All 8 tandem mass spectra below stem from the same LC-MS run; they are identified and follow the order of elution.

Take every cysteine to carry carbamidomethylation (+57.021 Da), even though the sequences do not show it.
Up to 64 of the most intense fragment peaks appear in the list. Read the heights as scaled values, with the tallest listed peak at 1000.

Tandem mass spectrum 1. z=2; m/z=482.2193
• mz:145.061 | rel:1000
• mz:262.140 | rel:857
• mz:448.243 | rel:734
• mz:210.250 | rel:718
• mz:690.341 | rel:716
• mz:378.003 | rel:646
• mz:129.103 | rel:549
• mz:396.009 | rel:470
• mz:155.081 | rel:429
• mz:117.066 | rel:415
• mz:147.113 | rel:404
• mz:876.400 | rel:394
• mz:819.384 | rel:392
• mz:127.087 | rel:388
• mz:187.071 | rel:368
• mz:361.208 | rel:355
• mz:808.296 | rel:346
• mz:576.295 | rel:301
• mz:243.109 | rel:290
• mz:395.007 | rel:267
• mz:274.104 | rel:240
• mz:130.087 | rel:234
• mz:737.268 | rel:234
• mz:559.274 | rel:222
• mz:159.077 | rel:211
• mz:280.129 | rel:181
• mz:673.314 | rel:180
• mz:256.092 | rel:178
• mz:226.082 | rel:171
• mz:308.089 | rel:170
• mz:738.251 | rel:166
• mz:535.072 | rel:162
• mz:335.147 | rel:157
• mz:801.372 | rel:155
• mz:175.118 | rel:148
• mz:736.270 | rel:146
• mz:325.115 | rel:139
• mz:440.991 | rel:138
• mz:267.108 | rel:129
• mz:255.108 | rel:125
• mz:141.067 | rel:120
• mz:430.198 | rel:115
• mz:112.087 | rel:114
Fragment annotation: 147.113: y1; 262.140: y2; 361.208: y3; 448.243: y4; 576.295: y5; 690.341: y6; 819.384: y7; 876.400: y8; 145.061: b2; 274.104: b3; 129.103: y1-H2O; 130.087: y1-NH3; 559.274: y5-NH3; 673.314: y6-NH3; 801.372: y7-H2O; 430.198: y8-NH3++; 256.092: b3-H2O; 117.066: a2; 159.077: internal-GE-CO; 187.071: internal-GE; 243.109: internal-NQ
Assignment: SGENQSVDK (prob. 90%)
Neutral mass: 962.424 Da

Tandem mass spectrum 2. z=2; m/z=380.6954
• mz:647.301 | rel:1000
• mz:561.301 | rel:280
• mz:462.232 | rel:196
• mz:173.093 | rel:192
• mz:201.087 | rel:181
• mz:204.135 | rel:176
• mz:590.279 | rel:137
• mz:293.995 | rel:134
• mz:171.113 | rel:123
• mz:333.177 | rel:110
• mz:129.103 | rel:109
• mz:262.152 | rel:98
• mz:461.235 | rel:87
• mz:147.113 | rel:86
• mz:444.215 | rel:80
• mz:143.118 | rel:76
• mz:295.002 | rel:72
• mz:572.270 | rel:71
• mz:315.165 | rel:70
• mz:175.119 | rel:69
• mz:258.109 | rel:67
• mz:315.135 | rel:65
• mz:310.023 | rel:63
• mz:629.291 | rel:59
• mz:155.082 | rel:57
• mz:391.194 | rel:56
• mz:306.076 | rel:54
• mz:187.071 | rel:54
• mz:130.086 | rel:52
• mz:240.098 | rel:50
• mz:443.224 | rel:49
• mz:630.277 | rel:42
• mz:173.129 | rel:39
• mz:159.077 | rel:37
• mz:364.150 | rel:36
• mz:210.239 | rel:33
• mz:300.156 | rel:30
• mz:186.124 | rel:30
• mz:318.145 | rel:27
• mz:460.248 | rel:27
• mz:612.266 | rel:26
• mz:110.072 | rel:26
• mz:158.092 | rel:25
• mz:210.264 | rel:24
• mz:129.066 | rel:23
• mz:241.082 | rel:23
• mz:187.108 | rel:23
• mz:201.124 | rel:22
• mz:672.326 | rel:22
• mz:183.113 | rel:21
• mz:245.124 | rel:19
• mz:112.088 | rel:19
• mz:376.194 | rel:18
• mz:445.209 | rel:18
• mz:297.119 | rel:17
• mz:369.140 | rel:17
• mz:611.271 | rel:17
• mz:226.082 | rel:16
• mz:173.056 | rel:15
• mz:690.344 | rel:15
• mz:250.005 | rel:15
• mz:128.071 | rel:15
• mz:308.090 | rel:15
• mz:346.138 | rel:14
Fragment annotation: 147.113: y1; 204.135: y2; 333.177: y3; 461.235: y4; 590.279: y5; 647.301: y6; 171.113: b2; 300.156: b3; 129.103: y1-H2O; 130.086: y1-NH3; 186.124: y2-H2O; 187.108: y2-NH3; 315.165: y3-H2O; 443.224: y4-H2O; 572.270: y5-H2O; 629.291: y6-H2O; 630.277: y6-NH3; 143.118: a2; 159.077: internal-GE-CO; 187.071: internal-GE; 240.098: internal-EQ-H2O; 258.109: internal-EQ
Assignment: LGEQEGK (prob. 99%)
Neutral mass: 759.376 Da

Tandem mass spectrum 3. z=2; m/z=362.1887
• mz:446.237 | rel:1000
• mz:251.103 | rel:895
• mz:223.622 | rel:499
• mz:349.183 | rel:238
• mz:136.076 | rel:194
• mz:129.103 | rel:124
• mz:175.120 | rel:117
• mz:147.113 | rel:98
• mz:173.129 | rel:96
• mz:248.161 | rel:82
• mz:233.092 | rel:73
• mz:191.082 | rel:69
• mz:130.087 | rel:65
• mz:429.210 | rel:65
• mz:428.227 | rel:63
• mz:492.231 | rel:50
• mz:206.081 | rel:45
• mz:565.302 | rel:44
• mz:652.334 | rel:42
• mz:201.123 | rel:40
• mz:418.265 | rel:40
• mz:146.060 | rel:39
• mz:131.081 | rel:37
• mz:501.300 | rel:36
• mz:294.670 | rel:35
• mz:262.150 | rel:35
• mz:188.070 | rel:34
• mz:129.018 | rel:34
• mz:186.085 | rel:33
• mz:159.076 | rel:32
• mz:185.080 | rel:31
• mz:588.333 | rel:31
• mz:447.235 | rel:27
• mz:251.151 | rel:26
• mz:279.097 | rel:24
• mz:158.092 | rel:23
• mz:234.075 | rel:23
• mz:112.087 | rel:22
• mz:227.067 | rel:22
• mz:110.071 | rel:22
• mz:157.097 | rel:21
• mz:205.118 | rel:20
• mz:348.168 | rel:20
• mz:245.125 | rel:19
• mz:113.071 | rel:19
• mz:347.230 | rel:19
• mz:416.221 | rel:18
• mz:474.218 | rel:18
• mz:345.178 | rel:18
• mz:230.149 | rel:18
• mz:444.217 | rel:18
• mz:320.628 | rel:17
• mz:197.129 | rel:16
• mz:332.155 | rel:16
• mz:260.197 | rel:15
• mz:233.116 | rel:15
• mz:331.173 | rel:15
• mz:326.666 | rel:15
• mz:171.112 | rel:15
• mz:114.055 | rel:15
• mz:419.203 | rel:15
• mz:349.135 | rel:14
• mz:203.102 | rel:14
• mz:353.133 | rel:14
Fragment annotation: 147.113: y1; 260.197: y2; 347.230: y3; 418.265: y4; 565.302: y5; 652.334: y6; 326.666: y6++; 159.076: b2; 129.103: y1-H2O; 130.087: y1-NH3; 201.123: y4-NH3++; 501.300: y5-CH4SO; 588.333: y6-CH4SO; 294.670: y6-CH4SO++; 131.081: a2
Assignment: ASM(ox)ASLK (prob. 90%)
Neutral mass: 722.363 Da

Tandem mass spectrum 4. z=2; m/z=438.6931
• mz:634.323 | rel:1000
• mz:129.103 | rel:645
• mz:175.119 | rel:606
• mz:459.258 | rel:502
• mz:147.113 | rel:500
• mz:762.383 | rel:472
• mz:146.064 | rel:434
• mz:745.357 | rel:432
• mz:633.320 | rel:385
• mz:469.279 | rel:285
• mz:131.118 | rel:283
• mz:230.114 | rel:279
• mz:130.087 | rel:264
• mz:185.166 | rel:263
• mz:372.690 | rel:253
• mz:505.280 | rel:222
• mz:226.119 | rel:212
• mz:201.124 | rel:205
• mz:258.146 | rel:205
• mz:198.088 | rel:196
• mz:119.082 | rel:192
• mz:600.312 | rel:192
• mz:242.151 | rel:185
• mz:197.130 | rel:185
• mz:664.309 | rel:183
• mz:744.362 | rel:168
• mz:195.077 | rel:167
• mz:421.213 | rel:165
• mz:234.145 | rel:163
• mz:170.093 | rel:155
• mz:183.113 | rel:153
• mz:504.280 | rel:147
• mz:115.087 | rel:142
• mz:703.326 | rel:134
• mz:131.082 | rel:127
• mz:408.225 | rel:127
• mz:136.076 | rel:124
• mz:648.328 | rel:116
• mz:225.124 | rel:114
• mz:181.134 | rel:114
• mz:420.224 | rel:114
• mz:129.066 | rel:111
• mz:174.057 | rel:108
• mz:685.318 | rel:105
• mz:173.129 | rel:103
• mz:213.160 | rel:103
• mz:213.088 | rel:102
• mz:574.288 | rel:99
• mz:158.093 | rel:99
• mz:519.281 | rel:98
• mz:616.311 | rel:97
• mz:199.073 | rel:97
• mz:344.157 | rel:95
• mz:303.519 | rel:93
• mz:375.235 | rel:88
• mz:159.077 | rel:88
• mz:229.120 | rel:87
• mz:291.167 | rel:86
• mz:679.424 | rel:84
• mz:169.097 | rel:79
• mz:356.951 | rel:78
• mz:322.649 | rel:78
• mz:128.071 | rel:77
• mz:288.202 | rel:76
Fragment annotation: 147.113: y1; 234.145: y2; 459.258: y4; 574.288: y5; 703.326: y6; 174.057: b1; 129.103: y1-H2O; 130.087: y1-NH3; 685.318: y6-H2O; 146.064: a1
Assignment: (ac)-MEDPQSK (prob. 99%)
Neutral mass: 875.372 Da

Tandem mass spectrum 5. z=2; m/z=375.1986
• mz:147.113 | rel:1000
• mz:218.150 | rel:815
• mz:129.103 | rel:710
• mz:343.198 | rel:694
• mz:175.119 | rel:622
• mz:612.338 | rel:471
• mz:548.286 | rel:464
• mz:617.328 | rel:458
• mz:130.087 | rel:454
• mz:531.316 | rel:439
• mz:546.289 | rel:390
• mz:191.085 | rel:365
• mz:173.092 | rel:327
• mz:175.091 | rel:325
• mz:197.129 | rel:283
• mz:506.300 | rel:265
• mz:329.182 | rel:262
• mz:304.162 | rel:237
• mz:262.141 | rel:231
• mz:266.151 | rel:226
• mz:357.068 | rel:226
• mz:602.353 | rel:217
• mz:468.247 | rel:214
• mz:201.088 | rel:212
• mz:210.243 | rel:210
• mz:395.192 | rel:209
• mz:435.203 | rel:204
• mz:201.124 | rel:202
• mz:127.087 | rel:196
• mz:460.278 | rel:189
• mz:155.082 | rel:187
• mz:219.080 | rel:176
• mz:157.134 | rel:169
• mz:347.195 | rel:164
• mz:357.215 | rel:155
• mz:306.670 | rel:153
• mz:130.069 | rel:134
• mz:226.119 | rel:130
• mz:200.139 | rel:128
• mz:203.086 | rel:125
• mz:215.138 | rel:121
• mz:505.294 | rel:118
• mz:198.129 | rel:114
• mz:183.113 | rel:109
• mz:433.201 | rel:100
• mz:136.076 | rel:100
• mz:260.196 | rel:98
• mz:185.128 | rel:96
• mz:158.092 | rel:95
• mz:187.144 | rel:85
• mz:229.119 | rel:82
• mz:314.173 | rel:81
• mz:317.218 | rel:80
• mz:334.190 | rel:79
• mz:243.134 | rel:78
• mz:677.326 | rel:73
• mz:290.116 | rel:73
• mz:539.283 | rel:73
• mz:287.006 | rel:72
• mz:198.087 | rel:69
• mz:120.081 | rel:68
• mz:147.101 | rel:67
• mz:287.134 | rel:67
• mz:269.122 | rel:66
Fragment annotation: 147.113: y1; 218.150: y2; 347.195: y3; 460.278: y4; 531.316: y5; 602.353: y6; 219.080: b2; 290.116: b3; 129.103: y1-H2O; 130.087: y1-NH3; 200.139: y2-H2O; 201.124: y2-NH3; 329.182: y3-H2O; 155.082: b2-CH4SO; 226.119: b3-CH4SO; 468.247: b5-CH4SO; 539.283: b6-CH4SO; 191.085: a2; 343.198: prec-CH4SO++; 314.173: internal-ALE
Assignment: M(ox)AALEAK (prob. 99%)
Neutral mass: 748.383 Da

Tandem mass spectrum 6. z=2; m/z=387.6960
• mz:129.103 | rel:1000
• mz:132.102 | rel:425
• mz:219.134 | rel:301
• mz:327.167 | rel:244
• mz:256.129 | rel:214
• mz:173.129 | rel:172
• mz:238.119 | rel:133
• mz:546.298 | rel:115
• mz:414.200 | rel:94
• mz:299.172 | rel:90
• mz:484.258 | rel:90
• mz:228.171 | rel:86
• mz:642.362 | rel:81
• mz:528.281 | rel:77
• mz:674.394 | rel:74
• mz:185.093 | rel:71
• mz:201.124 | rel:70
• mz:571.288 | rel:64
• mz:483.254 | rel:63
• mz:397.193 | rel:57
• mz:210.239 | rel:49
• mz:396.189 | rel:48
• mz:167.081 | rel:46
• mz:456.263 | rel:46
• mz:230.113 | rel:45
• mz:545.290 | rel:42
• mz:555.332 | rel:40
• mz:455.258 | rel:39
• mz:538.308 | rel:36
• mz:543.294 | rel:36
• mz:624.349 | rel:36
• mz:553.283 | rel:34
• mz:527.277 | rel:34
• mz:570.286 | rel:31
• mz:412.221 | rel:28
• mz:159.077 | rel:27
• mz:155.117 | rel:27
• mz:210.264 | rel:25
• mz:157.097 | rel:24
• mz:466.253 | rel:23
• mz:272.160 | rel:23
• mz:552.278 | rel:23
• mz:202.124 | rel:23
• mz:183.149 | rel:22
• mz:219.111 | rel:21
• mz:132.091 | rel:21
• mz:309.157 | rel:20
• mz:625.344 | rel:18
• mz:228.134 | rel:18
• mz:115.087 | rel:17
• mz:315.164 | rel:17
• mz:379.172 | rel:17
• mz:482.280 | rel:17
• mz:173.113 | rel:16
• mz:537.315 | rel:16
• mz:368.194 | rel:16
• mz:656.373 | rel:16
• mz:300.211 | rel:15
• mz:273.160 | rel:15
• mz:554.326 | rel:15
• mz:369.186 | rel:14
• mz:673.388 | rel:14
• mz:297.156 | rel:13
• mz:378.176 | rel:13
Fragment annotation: 132.102: y1; 412.221: b4; 483.254: b5; 455.258: a5
Assignment: KPGEACL (prob. 90%)
Neutral mass: 773.377 Da

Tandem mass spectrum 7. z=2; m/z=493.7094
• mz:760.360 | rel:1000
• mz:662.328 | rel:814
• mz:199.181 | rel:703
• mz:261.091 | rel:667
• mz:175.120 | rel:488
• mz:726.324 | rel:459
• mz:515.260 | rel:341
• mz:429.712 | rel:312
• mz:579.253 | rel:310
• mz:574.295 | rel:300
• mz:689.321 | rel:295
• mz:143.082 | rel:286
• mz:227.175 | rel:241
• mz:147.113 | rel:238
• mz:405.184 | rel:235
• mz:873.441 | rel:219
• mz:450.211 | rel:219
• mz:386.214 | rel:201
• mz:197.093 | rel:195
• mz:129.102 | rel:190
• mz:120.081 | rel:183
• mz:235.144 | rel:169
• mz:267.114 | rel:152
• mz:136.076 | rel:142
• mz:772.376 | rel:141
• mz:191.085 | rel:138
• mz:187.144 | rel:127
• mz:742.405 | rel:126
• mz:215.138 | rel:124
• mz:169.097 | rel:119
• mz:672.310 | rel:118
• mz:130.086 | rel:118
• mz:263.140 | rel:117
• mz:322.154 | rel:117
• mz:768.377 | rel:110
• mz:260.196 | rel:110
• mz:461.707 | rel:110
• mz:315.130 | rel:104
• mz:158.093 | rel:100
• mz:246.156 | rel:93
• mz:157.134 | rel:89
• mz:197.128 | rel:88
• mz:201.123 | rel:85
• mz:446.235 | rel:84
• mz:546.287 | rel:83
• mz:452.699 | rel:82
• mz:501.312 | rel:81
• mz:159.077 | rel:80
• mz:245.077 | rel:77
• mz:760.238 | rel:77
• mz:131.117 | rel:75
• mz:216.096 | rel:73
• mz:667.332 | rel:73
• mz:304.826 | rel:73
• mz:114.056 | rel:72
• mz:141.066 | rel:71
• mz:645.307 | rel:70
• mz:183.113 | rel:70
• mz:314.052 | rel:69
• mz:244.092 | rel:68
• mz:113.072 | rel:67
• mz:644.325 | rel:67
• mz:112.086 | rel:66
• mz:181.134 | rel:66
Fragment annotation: 175.120: y1; 322.154: y2; 450.211: y3; 579.253: y4; 726.324: y5; 114.056: b1; 261.091: b2; 158.093: y1-NH3; 386.214: y3-CH4SO; 515.260: y4-CH4SO; 662.328: y5-CH4SO; 197.093: b2-CH4SO; 461.707: prec-CH4SO++; 112.086: R-NH3 immonium; 120.081: F immonium
Assignment: (ac)-AM(ox)FEQM(ox)R (prob. 99%)
Neutral mass: 985.404 Da

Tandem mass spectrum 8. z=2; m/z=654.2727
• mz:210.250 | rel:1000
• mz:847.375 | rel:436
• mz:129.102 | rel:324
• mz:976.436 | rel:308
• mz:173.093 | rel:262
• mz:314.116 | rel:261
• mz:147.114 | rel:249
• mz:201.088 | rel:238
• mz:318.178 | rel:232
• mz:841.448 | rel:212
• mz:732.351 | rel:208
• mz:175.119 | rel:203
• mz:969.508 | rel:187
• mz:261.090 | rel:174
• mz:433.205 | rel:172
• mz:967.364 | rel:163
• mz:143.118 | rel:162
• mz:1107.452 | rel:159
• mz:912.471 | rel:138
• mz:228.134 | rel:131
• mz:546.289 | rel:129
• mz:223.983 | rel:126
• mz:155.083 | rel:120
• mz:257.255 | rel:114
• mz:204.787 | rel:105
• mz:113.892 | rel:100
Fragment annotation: 147.114: y1; 318.178: y3; 433.205: y4; 546.289: y5; 732.351: y7; 847.375: y8; 976.436: y9; 1107.452: y10; 201.088: b2; 129.102: y1-H2O; 314.116: b3-H2O; 173.093: a2; 261.090: internal-ME
Assignment: EAMEDGEIDGNK (prob. 99%)
Neutral mass: 1306.531 Da

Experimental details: The sample comes from Homo sapiens. Proteins were cut into peptides with trypsin. Run on LTQ Orbitrap, fragmented with HCD.